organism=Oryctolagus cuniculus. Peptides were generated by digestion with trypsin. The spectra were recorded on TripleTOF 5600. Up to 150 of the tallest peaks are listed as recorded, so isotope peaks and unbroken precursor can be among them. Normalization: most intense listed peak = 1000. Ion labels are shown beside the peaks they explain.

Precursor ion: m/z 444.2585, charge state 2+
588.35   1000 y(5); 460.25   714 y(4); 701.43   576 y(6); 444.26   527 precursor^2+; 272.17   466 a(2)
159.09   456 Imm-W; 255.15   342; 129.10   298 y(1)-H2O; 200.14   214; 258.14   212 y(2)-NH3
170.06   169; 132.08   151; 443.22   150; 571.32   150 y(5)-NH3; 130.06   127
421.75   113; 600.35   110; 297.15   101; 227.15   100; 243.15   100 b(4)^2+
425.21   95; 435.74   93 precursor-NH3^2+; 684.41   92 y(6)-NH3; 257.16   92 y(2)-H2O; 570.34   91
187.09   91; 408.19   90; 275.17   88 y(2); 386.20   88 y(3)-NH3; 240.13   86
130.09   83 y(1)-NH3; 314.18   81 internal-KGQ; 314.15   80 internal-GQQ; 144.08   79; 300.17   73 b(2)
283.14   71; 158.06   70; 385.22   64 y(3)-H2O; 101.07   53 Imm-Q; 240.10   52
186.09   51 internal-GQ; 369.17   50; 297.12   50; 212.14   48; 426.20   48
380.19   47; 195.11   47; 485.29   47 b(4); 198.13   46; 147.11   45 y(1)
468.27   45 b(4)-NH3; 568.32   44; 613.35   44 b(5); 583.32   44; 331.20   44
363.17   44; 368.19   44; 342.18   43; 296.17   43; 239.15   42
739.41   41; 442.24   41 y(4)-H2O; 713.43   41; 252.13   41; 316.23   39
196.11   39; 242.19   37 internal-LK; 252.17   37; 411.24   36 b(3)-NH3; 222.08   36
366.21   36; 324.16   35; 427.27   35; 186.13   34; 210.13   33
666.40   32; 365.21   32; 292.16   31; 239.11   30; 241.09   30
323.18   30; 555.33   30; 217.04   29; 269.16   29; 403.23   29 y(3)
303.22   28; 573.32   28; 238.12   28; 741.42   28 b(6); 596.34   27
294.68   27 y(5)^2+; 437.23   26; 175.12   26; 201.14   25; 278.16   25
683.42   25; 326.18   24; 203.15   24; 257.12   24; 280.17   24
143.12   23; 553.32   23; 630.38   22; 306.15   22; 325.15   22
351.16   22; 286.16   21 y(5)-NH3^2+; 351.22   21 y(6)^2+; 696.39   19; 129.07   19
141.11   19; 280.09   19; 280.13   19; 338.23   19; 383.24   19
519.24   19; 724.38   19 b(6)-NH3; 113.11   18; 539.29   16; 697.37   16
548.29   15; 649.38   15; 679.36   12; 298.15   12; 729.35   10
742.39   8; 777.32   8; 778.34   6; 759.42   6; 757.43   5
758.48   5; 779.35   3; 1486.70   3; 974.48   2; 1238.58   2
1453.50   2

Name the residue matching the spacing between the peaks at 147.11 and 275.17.
The two peaks differ by 128.06; this matches glutamine (Q), residue mass 128.06.

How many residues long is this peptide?
The peptide is 7 residues long.

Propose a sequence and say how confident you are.
WLKGQQK [high]

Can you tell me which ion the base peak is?
The ion y(5) accounts for m/z 588.35: the last 5 residues (KGQQK), charge 1+.

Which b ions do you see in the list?
b2, b4, b5 and b6.

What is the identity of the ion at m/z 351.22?
m/z 351.22 is y(6)^2+: the last 6 residues (LKGQQK), charge 2+.

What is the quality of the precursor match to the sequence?
Calc. m/z 444.2585, error 0.0 ppm.